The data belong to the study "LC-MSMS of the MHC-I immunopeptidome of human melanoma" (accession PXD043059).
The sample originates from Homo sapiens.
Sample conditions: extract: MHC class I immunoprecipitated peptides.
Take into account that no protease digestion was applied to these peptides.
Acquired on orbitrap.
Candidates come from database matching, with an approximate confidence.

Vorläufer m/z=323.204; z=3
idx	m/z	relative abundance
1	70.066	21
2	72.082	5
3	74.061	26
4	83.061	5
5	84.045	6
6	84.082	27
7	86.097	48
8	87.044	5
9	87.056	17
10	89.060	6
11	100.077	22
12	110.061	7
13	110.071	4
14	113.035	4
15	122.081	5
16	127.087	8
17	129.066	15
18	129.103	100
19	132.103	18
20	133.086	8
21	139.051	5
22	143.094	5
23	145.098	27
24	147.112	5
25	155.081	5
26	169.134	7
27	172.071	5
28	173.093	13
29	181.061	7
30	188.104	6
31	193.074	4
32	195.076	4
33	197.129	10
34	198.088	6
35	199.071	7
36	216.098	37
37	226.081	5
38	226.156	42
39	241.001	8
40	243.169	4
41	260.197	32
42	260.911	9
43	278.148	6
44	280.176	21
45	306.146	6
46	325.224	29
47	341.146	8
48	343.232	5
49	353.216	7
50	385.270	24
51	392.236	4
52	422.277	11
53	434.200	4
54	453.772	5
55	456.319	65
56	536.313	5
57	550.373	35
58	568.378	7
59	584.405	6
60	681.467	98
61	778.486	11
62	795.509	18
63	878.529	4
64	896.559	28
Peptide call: ATNPKPVKL [secure]
Modifications: none | Chemical formula: C44H78N12O12 | Cleavages seen: 6 of 8 | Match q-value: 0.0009 | Organism: Homo sapiens | Precursor neutral mass: 966.590 Da | Order not fixed by the main ion series: P4-K5, P6-V7
Peaks accounted for: y6 (681.467); y4 (456.319); imm L/I (86.097); internal-PKPVK (550.373); y2 (260.197); internal-KPV (325.224); y8 (896.559); imm K-NH3 (84.082); a2 (145.098); imm T (74.061); imm P (70.066); y7 (795.509); y1 (132.103); imm N (87.056); b2 (173.093); y7-NH3 (778.486); internal-PKPV (422.277); imm V (72.082); b2-H2O (155.081); y2-NH3 (243.169)